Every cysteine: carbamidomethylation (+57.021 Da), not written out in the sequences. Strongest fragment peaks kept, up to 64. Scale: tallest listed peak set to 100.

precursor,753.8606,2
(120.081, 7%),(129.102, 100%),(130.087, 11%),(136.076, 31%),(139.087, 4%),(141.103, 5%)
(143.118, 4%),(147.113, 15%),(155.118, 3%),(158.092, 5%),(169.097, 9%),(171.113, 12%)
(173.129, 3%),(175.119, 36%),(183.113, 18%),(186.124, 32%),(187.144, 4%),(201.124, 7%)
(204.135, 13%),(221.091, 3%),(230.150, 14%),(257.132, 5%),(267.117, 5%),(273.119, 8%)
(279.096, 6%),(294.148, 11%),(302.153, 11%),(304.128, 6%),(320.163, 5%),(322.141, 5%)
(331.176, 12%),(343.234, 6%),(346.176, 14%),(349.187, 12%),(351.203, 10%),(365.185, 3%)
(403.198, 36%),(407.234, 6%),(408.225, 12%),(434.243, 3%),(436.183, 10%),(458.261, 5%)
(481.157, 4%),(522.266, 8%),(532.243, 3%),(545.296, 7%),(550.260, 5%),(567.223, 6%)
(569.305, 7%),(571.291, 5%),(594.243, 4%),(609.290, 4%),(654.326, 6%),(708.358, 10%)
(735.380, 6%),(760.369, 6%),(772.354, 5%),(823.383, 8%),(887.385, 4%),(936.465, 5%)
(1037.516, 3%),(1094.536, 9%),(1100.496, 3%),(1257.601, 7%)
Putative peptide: GKYGTIDYSDLM[+15.9949]K (99%)
Chemical formula: C66H103N15O23S
Calculated monoisotopic mass: 1505.7072 Da
Precursor error: -0.4 ppm
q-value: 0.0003
Observed mass: 1505.707 Da
Order not fixed by the main ion series: G1-K2, G4-I6
Identified fragments: y1-H2O 129.102, y1-NH3 130.087, imm. Y 136.076, y1 147.113, b2-NH3 169.097, b2 186.124, y2-CH4SO 230.150, y2 294.148, internal YGT-H2O 304.128, internal YGT 322.141, b3-H2O 331.176, y3-CH4SO 343.234, b3 349.187, y3 407.234, y4-CH4SO 458.261, internal DYSD 481.157, y4 522.266, y5-CH4SO 545.296, y5 609.290, y6-CH4SO 708.358, y6 772.354, y7-CH4SO 823.383, y7 887.385, y8-CH4SO 936.465, y9-CH4SO 1037.516, y10-CH4SO 1094.536, b10 1100.496, y11-CH4SO 1257.601

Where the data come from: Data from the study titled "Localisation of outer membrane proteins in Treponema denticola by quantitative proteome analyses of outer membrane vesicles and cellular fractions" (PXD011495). The sample was prepared from Treponema denticola ATCC 35405. The sample: strain: ATCC 35405. Proteins were digested with trypsin. Mass spectrometer Q Exactive, fragmentation HCD.